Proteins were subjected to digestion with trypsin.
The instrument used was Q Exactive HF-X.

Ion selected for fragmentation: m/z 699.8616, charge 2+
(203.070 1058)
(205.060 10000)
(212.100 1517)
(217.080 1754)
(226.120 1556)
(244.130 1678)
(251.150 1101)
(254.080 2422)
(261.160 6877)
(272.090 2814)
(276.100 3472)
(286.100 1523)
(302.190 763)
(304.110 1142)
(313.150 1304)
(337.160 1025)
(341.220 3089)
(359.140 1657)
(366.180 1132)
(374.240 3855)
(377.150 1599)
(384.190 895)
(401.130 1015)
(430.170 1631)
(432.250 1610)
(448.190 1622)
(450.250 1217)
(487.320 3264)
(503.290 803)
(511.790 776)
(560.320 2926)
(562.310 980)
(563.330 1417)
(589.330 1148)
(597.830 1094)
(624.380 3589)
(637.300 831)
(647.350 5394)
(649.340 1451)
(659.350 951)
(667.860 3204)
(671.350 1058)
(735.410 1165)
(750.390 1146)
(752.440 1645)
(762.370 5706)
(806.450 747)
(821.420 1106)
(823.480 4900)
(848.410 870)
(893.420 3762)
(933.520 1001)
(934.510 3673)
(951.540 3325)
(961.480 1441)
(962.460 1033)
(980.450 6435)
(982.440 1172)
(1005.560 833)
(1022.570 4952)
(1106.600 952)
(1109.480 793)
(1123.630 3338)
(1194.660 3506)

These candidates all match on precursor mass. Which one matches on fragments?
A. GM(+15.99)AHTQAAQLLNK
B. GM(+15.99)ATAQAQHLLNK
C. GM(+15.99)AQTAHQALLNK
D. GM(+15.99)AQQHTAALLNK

B, GM(+15.99)ATAQAQHLLNK.

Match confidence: 99%
Identified fragments:
  261.16 y2 +NK
  374.24 y3 +L
  487.32 y4 +L
  624.38 y5 +H
  752.44 y6 +Q
  823.48 y7 +A
  951.54 y8 +Q
  1022.57 y9 +A
  511.79 y9²⁺
  1123.63 y10 +T
  562.31 y10²⁺
  1194.66 y11 +A
  597.83 y11²⁺
  671.35 y12²⁺ +M(+15.99)
  276.10 b3 +GM(+15.99)A
  377.15 b4 +T
  448.19 b5 +A
  244.13 y2-NH3
  735.41 y6-NH3
  806.45 y7-NH3
  934.51 y8-NH3
  1005.56 y9-NH3
  1106.60 y10-NH3
  589.33 y11-NH3²⁺
  313.15 b4-CH4SO
  359.14 b4-H2O
  384.19 b5-CH4SO
  430.17 b5-H2O
  961.48 b10-CH4SO
  667.86 p-CH4SO²⁺
  251.15 internal-HL
  337.16 internal-AQH
  341.22 internal-LLN